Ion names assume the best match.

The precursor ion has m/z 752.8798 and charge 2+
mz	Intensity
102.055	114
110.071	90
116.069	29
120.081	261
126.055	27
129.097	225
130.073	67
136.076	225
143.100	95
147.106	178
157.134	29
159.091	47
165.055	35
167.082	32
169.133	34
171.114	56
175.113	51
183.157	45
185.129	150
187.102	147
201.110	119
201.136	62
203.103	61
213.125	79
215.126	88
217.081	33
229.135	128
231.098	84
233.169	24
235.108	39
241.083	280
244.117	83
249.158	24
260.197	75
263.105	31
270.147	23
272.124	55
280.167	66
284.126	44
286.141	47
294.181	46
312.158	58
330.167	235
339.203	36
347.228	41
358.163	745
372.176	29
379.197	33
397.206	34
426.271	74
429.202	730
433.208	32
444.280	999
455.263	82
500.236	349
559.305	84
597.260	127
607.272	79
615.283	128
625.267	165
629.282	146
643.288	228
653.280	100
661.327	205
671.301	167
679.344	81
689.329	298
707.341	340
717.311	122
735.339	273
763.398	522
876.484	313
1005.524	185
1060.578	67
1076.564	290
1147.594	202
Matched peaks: y2 +LK 260.20 | y3 +S 347.23 | y4 +P 444.28 | y5 +D 559.31 | y7 +GF 763.40 | y8 +L 876.48 | y9 +E 1005.52 | y10 +A 1076.56 | y11 +A 1147.59 | b3 +(ac)-TDV 358.16 | b4 +A 429.20 | b5 +A 500.24 | b6 +E 629.28 | y4-H2O 426.27 | b2-H2O 241.08 | a1 116.07 | a2 231.10 | a3 330.17 | internal VA 171.11 | internal FD-CO 235.11 | internal FD 263.11 | internal AAE 272.12 | internal DVA 286.14 | internal LGFD 433.21 | imm(E) 102.06 | imm(F) 120.08
ID: (ac)-TDVAAELGFDPSLK
Match confidence: 99%
Alternatives: none
Modifications: acetylation on the N-terminus | Elemental formula: C67H105N15O24 | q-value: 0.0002 | Order not shown by the fragments: T1-V3, G8-F9, L13-K14

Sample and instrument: Digestion: trypsin.